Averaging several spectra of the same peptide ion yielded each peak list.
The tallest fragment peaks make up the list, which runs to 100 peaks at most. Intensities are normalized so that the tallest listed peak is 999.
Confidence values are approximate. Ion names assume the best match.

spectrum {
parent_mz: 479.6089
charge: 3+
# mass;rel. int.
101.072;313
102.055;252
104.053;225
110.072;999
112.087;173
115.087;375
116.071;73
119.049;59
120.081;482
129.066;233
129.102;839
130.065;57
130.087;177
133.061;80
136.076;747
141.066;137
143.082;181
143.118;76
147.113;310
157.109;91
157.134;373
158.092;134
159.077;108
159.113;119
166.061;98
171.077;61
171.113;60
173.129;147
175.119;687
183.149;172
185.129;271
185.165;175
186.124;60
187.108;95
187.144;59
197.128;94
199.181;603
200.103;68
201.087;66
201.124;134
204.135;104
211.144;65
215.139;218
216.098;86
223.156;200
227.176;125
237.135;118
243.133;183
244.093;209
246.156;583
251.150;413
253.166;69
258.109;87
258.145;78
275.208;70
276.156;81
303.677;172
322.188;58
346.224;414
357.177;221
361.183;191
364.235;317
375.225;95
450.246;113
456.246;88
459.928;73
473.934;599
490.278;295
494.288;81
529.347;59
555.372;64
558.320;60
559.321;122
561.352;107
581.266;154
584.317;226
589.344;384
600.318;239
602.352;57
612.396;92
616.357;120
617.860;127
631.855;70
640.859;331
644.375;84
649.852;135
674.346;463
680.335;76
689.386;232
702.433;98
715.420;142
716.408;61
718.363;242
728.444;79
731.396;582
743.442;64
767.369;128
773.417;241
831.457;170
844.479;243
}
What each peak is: 101.072 = Imm-Q | 102.055 = Imm-E | 112.087 = Imm-R-NH3 | 120.081 = Imm-F | 136.076 = Imm-Y | 157.109 = y1-H2O | 158.092 = y1-NH3 | 175.119 = y1 | 253.166 = b2-NH3 | 303.677 = y4++ | 322.188 = y2 | 450.246 = y3 | 473.934 = p-NH3+++ | 490.278 = b4 | 494.288 = b8++ | 558.320 = b9++ | 561.352 = a5 | 584.317 = y9++ | 589.344 = b5 | 631.855 = b10++ | 640.859 = y10++ | 702.433 = b6 | 718.363 = y5-NH3
Best match: RIYGVLERQFR, probability 99%
Modifications: none
Calculated monoisotopic mass: 1435.8048 Da
Intensity explained: 29%
Cleavages seen: 9 of 10
Source protein: Small ribosomal subunit protein uS4 (rpsD, P0A7V8)
Stretches of unproven order: Y3-G4

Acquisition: Derived from Escherichia coli. Fragmentation was done with HCD.